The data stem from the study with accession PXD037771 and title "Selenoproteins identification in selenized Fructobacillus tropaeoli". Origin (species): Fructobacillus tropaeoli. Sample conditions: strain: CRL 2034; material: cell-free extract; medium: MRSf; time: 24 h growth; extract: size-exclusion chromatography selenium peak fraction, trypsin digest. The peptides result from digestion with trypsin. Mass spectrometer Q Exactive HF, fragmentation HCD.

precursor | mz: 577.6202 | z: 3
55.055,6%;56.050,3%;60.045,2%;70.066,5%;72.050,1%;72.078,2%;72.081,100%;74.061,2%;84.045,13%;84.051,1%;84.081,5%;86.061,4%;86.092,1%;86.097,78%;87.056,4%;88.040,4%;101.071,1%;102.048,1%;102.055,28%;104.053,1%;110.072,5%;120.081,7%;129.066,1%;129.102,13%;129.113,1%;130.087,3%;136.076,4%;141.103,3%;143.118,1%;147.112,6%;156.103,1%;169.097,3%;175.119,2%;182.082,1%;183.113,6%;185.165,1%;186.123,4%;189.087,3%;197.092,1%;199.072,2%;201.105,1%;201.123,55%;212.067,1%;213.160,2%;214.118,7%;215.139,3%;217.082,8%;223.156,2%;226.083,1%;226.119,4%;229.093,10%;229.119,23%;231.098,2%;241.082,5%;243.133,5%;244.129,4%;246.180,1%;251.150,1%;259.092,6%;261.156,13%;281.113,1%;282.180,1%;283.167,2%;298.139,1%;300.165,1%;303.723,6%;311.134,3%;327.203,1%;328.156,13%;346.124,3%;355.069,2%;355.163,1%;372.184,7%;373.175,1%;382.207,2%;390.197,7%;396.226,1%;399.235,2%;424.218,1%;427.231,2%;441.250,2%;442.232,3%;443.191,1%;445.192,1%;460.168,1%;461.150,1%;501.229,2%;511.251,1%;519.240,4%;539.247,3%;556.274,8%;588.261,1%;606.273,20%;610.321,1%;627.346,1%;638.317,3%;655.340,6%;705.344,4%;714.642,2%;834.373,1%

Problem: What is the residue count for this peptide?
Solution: It contains 15 residues.

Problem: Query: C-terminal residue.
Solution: That is lysine (K).

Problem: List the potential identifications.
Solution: DLVNNVLEEVSEENK - 0.99

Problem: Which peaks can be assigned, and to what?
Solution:
V immonium	72.081
L/I immonium	86.097
a2	201.123
E immonium	102.055
b2	229.119
y5	606.273
y2	261.156
E-H2O immonium	84.045
y1-H2O	129.102
internal NN	229.093
b5	556.274
internal SE	217.082
internal VN	214.118
y3-H2O	372.184
y3	390.197
internal EE	259.092
b6	655.340
y1	147.112
internal LE	243.133
internal EE-H2O	241.082
K-NH3 immonium	84.081
N immonium	87.056
y2-NH3	244.129
a1	88.040
y4	519.240
y6	705.344
internal VN-CO	186.123
b6-NH3	638.317
b5-NH3	539.247
y1-NH3	130.087
internal SE-CO	189.087
b4	442.232
internal SEE	346.124
internal LE-CO	215.139
internal VNNV	427.231
S immonium	60.045
y4-H2O	501.229
internal SE-H2O	199.072
internal EE-CO	231.098
y1 2+	74.061
internal LV	213.160
y5-H2O	588.261
internal SEEN	460.168
internal EEVS	445.192
y3-NH3	373.175
internal LV-CO	185.165
y7	834.373
b4-H2O	424.218
a6	627.346
internal LVN	327.203

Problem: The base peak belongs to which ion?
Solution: For m/z 72.081, the assignment is V immonium: the immonium ion of valine.

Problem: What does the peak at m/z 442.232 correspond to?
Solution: Peak at m/z 442.232, assigned b4: the first 4 residues (DLVN), charge 1+.

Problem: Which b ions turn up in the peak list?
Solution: b2, b4, b5 and b6.

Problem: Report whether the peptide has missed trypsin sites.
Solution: Missed sites: 0.